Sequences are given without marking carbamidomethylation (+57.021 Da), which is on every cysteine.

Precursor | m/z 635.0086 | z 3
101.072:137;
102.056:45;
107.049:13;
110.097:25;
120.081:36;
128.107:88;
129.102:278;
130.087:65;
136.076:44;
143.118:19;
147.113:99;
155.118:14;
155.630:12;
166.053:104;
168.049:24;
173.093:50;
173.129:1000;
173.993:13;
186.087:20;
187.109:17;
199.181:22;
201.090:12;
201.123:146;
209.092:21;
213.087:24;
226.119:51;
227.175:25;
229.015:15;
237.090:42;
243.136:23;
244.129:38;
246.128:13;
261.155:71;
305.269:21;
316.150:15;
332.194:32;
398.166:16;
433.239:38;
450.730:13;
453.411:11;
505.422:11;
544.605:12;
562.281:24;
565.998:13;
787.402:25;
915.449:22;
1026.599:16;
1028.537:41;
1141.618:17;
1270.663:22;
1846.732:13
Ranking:
#1 TVDSTLRVDQLIETANK, 90%
Molecular formula: C80H139N23O30
Monoisotopic mass: 1902.0058 Da
Precursor mass error: -1.0 ppm
Bond coverage: 7 of 16
Fragment matches: 101.072 -> imm(Q) | 102.056 -> imm(E) | 129.102 -> y1-H2O | 130.087 -> y1-NH3 | 147.113 -> y1 | 173.093 -> internal TA | 173.129 -> a2 | 186.087 -> internal AN | 199.181 -> internal LI-CO | 201.123 -> b2 | 227.175 -> internal LI | 244.129 -> y2-NH3 | 261.155 -> y2 | 316.150 -> b3 | 332.194 -> y3 | 433.239 -> y4 | 562.281 -> y5

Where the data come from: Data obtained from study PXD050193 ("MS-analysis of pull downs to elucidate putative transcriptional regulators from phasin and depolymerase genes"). The origin of the sample is Cupriavidus necator H16. Proteins were subjected to digestion with trypsin. Instrument = Q Exactive HF. The peak lists were processed by MaxQuant, which moves fragments of known charge to their 1+ m/z.